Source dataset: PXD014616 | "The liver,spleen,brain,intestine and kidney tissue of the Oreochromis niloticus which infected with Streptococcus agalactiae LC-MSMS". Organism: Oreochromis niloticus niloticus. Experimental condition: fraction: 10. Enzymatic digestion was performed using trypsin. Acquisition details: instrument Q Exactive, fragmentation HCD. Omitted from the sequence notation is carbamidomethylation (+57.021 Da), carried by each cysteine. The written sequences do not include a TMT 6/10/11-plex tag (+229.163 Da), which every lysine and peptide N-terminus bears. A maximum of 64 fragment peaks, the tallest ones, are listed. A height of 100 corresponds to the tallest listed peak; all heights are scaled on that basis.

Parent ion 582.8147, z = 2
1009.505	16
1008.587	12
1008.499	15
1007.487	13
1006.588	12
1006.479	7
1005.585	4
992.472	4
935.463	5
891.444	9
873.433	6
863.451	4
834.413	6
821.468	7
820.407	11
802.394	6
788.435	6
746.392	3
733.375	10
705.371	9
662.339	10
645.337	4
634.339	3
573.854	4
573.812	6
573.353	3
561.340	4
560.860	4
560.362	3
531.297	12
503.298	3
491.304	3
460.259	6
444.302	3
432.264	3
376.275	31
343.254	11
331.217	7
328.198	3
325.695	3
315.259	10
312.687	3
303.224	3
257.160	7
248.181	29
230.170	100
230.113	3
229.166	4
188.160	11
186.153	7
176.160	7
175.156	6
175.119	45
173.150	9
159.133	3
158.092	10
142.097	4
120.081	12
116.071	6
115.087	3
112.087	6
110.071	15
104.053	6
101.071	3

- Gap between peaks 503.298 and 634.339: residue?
  Gap 131.041: methionine (M), residue mass 131.040.

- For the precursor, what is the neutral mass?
  1163.615 Da, where the mass equals 2 times (m/z − 1.00728).

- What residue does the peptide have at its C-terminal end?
  R, arginine.

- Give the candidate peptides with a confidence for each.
  TEAMASAVR
Estimated confidence: 0.99

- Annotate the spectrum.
  * 175.119 = y1
* 503.298 = y5
* 634.339 = y6
* 705.371 = y7
* 834.413 = y8
* 331.217 = b1
* 460.259 = b2
* 531.297 = b3
* 662.339 = b4
* 733.375 = b5
* 820.407 = b6
* 891.444 = b7
* 158.092 = y1-NH3
* 257.160 = y2-NH3
* 328.198 = y3-NH3
* 802.394 = b6-H2O
* 873.433 = b7-H2O
* 303.224 = a1
* 863.451 = a7
* 573.812 = precursor-H2O 2+
* 230.113 = int. ASA
* 104.053 = imm. M
* 112.087 = imm. R-NH3
* 230.170 = whole tag

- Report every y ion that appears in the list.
  y1, y5, y6, y7 and y8.

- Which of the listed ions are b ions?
  b1, b2, b3, b4, b5, b6 and b7.